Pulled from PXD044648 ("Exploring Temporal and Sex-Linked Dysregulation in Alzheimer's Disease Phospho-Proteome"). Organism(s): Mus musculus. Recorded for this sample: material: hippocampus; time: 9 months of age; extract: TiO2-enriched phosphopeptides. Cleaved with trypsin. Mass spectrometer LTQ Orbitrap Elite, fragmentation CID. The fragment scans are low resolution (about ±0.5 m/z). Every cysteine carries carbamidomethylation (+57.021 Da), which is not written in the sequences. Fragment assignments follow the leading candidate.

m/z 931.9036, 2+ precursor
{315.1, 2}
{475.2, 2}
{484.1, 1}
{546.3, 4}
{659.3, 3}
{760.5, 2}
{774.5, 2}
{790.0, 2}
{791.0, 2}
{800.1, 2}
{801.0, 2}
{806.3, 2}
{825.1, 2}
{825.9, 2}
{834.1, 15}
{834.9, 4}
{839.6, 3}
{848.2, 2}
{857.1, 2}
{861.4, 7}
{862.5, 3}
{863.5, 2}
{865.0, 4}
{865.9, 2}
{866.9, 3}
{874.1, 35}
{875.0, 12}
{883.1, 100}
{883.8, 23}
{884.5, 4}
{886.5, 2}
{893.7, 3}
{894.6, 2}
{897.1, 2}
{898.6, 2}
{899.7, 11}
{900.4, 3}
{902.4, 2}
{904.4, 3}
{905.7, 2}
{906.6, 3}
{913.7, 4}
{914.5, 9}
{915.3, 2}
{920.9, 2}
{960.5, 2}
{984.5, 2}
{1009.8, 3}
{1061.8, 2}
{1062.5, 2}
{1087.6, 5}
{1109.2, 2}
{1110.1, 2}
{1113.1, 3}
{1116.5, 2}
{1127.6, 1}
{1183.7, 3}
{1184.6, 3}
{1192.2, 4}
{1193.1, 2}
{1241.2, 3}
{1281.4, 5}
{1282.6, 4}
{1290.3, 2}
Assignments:
  475.2 y4
  546.3 y5
  659.3 y6
  774.5 y7
  861.4 y8
  1281.4 y12
  1183.7 y12-H3PO4
  484.1 b6-H3PO4
  904.4 b10-H3PO4
  883.1 p-H3PO4²⁺
  862.5 y8 M+1
  1282.6 y12 M+1
Shortlist: {"GQGTAS(ph)PGS(ph)VSDLAQTVK": "low", "GQGT(ph)ASPGS(ph)VSDLAQTVK": "low"}
Protein match: Adenylate cyclase type 9 (Adcy9, P51830) | Measured neutral mass: 1861.793 Da